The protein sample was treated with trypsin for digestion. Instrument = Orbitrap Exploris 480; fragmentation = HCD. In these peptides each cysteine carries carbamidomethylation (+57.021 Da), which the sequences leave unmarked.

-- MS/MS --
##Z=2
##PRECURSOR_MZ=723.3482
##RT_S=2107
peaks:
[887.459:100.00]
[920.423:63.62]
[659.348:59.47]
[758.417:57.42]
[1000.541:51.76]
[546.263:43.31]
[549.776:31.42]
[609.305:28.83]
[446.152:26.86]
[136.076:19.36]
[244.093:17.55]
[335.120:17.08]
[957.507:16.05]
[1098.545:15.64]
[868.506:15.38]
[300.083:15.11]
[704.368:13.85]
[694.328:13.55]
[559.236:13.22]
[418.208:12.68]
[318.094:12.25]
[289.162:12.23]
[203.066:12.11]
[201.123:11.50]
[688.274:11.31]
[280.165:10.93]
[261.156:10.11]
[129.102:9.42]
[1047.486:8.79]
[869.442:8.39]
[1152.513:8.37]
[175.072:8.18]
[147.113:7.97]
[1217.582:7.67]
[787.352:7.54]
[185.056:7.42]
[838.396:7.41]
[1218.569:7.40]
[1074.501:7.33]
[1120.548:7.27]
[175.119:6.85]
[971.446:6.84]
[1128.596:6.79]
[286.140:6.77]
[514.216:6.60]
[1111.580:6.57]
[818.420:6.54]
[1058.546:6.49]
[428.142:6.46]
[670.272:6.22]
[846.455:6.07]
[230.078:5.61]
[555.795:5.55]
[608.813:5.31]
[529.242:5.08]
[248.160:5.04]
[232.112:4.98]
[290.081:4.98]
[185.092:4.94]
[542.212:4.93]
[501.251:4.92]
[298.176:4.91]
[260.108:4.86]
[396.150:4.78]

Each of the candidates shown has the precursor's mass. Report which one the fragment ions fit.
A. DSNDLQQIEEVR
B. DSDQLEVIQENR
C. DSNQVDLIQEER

Candidate B, DSDQLEVIQENR. Compare the matched b and y ions: 2 for A, 15 for B and 2 for C.

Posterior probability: 99%
Peak annotations: 887.459 [y7]; 659.348 [y5]; 758.417 [y6]; 1000.541 [y8]; 546.263 [y4]; 446.152 [b4]; 244.093 [internal-DQ]; 300.083 [b3-H2O]; 559.236 [b5]; 418.208 [y3]; 318.094 [b3]; 289.162 [y2]; 203.066 [b2]; 688.274 [b6]; 869.442 [y7-H2O]; 175.072 [a2]; 787.352 [b7]; 185.056 [b2-H2O]; 175.119 [y1]; 1128.596 [y9]; 1111.580 [y9-NH3]; 428.142 [b4-H2O]; 670.272 [b6-H2O]; 555.795 [y9-H2O++]; 529.242 [y4-NH3]; 542.212 [b5-NH3]